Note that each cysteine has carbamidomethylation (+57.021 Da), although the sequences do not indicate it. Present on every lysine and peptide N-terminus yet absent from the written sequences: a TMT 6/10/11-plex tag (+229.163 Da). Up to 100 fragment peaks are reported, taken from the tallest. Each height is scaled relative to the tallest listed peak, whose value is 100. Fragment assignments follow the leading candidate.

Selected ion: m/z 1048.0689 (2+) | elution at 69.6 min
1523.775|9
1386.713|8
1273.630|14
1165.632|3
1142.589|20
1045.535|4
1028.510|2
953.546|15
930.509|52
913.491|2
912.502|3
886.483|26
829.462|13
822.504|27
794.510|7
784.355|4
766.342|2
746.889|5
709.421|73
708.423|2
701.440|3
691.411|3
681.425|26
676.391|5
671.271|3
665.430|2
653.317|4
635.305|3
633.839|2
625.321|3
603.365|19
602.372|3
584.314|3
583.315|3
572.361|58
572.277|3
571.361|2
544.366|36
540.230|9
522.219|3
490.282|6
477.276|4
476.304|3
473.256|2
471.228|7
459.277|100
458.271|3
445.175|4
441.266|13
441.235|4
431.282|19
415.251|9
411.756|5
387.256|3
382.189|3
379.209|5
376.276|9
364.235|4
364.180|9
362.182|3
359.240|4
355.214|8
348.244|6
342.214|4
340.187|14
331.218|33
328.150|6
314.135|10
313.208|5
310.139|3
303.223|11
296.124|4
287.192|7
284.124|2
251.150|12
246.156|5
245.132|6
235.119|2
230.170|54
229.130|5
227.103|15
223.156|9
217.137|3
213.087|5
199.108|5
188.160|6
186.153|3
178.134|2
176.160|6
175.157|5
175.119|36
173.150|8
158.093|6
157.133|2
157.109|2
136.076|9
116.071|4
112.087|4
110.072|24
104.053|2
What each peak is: 104.053 (immonium M), 110.072 (immonium H), 112.087 (immonium R-NH3), 157.109 (y1-H2O), 158.093 (y1-NH3), 175.119 (y1), 199.108 (TP internal), 213.087 (PD internal), 217.137 (IM-CO internal), 223.156 (IH-CO internal), 227.103 (PE internal), 229.130 (y2-NH3), 230.170 (intact tag), 245.132 (IM internal), 246.156 (y2), 251.150 (IH internal), 296.124 (PDT-H2O internal), 303.223 (a1), 310.139 (TPE-H2O internal), 314.135 (PDT internal), 328.150 (TPE internal), 331.218 (b1), 340.187 (PEI internal), 342.214 (y3-NH3), 359.240 (y3), 364.235 (IHI internal), 379.209 (QIH internal), 382.189 (HIM internal), 431.282 (a2), 441.235 (TPEI internal), 441.266 (b2-H2O), 445.175 (MPDT internal), 459.277 (b2), 471.228 (PEIM internal), 473.256 (y4-NH3), 490.282 (y4), 540.230 (PDTPE internal), 544.366 (a3), 572.361 (b3), 583.315 (b8^2), 584.314 (PEIML internal), 603.365 (y5), 625.321 (b9-NH3^2), 633.839 (b9^2), 653.317 (PDTPEI internal), 681.425 (a4), 691.411 (b4-H2O), 709.421 (b4), 746.889 (b11^2), 794.510 (a5), 822.504 (b5), 829.462 (y7), 912.502 (y8-H2O), 930.509 (y8), 953.546 (b6), 1028.510 (y9-NH3), 1045.535 (y9), 1142.589 (y10), 1165.632 (b8), 1273.630 (y11), 1386.713 (y12), 1523.775 (y13)
Assignment: TQIHIMPDTPEIMLAR, 99%
Mods: only the fixed ones | Formula: C89[13C]4H156N23[15N]O26S2 | Theoretical neutral mass: 2094.1169 Da | Error: +3.0 ppm | Intensity explained: 82% | Bonds covered: 14 of 15 | Protein match: Nebulin (Neb, A0A571BF58) | Taxon: Mus musculus | Order not fixed by the main ion series: P10-E11

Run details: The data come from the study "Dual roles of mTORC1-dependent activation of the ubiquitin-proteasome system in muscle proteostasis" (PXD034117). Taxonomy: Mus musculus. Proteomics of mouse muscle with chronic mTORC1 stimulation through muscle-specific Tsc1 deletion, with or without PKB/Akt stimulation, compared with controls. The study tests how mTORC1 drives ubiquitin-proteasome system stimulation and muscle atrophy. Sample details: material: skeletal muscle. Digestion: trypsin. Data acquired on Q Exactive HF.